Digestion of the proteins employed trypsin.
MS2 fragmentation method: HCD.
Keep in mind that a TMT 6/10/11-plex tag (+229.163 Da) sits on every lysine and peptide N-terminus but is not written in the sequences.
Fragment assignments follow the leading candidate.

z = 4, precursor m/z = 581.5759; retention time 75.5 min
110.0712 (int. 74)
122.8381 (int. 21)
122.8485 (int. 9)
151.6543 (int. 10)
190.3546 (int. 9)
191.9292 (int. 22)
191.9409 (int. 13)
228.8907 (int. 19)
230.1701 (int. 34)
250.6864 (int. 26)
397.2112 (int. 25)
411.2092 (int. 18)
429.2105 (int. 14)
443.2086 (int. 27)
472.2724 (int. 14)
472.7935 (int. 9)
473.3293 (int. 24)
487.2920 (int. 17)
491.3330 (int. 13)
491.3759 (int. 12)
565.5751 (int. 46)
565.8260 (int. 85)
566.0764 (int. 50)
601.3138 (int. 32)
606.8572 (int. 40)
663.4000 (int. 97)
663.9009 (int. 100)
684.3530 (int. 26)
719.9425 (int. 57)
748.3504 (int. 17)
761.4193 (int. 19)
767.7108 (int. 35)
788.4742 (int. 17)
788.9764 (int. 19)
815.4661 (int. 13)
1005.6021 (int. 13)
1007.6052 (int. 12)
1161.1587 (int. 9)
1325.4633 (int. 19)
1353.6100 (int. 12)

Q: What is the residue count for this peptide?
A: 15 amino acid residues.

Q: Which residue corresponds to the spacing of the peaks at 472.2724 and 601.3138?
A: A residue mass of 129.0426, that of glutamate (E), matches the observed gap of 129.0414.

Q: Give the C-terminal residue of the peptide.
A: K, lysine.

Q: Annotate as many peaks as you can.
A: 110.0712 [immonium H], 230.1701 [intact tag], 443.2086 [b(5)++], 472.2724 [b(2)], 473.3293 [y(2)], 565.5751 [parent-CH4SO++++], 565.8260 [parent-CH4SO++++ M+1], 566.0764 [parent-CH4SO++++ M+2], 601.3138 [b(3)], 606.8572 [y(8)++], 663.4000 [y(9)++], 663.9009 [y(9)++ M+1], 684.3530 [b(4)-CH4SO], 719.9425 [y(10)++], 748.3504 [b(4)], 788.4742 [y(11)++], 788.9764 [y(11)++ M+1], 815.4661 [y(5)]

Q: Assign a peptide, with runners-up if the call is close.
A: NQEM(+15.99)HILQIRPNMPK
Reliability: very high
Other candidates: n/a